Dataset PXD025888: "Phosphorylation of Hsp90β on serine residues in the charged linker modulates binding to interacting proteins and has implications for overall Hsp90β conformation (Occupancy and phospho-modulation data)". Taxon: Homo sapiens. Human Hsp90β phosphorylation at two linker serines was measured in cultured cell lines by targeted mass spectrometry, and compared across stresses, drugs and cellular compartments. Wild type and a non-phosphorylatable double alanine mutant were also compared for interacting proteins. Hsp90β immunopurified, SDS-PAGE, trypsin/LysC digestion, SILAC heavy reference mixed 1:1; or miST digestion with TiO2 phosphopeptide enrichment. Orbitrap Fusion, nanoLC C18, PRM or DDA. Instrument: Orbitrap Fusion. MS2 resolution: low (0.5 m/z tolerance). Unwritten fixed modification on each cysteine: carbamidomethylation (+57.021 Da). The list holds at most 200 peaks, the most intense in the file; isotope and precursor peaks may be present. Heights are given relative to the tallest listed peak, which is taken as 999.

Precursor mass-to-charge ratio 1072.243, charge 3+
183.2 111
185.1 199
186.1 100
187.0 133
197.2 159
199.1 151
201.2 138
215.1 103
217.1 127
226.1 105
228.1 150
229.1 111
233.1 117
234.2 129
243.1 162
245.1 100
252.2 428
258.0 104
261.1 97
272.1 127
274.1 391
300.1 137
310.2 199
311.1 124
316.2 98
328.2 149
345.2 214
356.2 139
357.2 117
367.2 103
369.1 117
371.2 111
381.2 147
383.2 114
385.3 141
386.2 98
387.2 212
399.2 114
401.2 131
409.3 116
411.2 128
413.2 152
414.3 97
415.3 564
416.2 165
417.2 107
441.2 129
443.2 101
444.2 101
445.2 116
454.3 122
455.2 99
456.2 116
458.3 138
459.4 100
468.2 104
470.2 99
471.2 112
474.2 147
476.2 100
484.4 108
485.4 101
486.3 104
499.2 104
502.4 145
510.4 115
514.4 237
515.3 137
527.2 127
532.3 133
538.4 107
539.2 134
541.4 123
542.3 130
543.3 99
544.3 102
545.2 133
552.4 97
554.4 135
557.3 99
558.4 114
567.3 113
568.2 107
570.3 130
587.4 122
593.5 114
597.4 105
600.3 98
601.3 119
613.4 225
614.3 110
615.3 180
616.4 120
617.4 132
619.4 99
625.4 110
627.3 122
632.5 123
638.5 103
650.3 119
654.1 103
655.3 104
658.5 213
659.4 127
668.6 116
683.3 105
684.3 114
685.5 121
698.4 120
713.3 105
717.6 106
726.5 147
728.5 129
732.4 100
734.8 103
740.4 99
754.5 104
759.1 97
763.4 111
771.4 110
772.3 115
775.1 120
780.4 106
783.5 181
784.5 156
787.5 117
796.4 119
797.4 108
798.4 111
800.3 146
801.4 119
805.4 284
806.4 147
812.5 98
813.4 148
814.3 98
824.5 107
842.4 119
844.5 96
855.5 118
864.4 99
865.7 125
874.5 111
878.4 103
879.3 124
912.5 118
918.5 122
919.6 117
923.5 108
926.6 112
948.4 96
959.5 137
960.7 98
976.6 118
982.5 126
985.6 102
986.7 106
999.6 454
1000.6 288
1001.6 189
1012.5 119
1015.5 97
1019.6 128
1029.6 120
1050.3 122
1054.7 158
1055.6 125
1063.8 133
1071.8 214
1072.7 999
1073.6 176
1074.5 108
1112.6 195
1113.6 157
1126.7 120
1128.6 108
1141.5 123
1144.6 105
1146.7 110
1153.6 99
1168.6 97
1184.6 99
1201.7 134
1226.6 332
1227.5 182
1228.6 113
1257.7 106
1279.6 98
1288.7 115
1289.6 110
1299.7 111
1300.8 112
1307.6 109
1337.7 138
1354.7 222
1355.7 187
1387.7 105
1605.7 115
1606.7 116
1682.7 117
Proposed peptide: ICLAEAFLTADTILNTLQNISEGLVVYPK[Label:13C(6)15N(2)]
Chance of being right: 0.99
Molecular formula: C139[13C]6H236N32[15N]2O45S
Calculated mass: 3213.7087 Da
Bonds covered: 18 of 28
Source protein: Adenylosuccinate lyase (ADSL, P30566)
Location: 339-367
Organism: Homo sapiens
Measured neutral mass: 3213.707 Da
Peaks accounted for: 234.2 y2-H2O | 252.2 y2 | 274.1 b2 | 387.2 b3 | 415.3 y3 | 416.2 y3 M+1 | 458.3 b4 | 514.4 y4 | 613.4 y5 | 614.3 y5 M+1 | 658.5 b6 | 726.5 y6 | 783.5 y7 | 805.4 b7 | 806.4 b7 M+1 | 874.5 b16++ | 912.5 y8 | 918.5 b8 | 999.6 y9 | 1000.6 y9 M+1 | 1112.6 y10 | 1113.6 y10 M+1 | 1226.6 y11 | 1227.5 y11 M+1 | 1288.7 b12-H2O | 1289.6 b12-H2O M+1 | 1337.7 y12-NH3 | 1354.7 y12 | 1355.7 y12 M+1